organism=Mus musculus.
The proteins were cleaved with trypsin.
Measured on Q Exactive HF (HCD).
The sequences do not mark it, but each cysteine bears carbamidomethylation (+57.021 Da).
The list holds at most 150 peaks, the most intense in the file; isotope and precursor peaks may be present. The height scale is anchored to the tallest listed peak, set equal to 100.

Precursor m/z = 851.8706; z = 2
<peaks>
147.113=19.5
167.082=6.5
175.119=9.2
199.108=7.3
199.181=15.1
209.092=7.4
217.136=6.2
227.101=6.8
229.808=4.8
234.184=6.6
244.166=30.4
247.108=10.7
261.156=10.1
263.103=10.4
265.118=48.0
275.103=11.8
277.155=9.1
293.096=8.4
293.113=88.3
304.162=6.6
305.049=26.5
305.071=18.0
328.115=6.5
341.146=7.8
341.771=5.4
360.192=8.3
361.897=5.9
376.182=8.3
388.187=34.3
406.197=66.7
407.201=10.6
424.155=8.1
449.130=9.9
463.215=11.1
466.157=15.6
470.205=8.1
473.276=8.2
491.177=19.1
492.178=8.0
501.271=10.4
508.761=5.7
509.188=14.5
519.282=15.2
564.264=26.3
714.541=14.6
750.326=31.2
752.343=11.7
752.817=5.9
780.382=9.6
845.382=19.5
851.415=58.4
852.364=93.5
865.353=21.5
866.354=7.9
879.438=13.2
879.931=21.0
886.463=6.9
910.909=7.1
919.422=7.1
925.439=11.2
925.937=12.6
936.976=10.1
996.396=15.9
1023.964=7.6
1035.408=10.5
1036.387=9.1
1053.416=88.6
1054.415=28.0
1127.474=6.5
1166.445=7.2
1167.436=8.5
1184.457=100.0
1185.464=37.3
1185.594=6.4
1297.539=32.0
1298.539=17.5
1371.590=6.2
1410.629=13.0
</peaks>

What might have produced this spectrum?
EYLIMGMDGETSDNK
Chance of being right: 99%

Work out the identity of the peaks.
147.113 (y1), 261.156 (y2), 265.118 (a2), 275.103 (b2-H2O), 277.155 (internal-YL), 293.113 (b2), 376.182 (y3), 388.187 (b3-H2O), 406.197 (b3), 407.201 (b3 isotope), 463.215 (y4), 501.271 (b4-H2O), 519.282 (b4), 564.264 (y5), 750.326 (y7), 865.353 (y8), 866.354 (y8 isotope), 996.396 (y9), 1035.408 (y10-H2O), 1036.387 (y10-NH3), 1053.416 (y10), 1054.415 (y10 isotope), 1166.445 (y11-H2O), 1167.436 (y11-NH3), 1184.457 (y11), 1185.464 (y11 isotope), 1297.539 (y12), 1298.539 (y12 isotope), 1410.629 (y13)